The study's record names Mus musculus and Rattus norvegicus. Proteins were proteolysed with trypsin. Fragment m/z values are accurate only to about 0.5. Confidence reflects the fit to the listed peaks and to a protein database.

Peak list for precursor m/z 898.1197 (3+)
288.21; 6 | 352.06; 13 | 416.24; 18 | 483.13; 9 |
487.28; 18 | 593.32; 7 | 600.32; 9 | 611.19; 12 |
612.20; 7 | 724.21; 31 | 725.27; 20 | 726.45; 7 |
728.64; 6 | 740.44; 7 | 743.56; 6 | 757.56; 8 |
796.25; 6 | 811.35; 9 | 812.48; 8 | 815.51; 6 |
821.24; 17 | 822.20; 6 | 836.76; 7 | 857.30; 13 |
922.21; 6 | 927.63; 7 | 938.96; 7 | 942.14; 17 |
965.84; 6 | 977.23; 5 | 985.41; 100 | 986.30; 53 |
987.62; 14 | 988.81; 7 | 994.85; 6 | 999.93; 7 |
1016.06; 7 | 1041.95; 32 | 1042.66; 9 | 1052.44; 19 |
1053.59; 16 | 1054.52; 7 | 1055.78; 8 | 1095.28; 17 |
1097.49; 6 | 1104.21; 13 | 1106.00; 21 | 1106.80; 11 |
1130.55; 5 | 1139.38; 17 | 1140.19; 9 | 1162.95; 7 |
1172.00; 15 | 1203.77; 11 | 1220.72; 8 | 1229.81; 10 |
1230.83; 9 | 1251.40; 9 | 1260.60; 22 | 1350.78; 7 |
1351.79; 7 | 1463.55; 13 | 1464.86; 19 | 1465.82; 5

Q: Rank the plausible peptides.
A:
- (+27.99)-YC(+57.02)MQLSQIQGLIGSVEEQLAQLR (90%)

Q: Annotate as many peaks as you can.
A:
288.21  y2
352.06  b2
416.24  y3
483.13  b3
487.28  y4
600.32  y5
611.19  b4
724.21  b5
811.35  b6
821.24  y15++
985.41  y18++
1041.95  y19++
1052.44  b8
1053.59  b8 13C
1106.00  y20++
1139.38  b20++
1251.40  y22++
1463.55  b12

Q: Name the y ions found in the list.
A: y2, y3, y4, y5, y15, y18, y19, y20 and y22.

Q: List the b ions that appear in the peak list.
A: b2, b3, b4, b5, b6, b8, b12 and b20.

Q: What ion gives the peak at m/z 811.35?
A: Identity of m/z 811.35: b6 - the first 6 residues (YCMQLS), charge 1+.

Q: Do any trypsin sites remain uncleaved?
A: Missed sites: 0.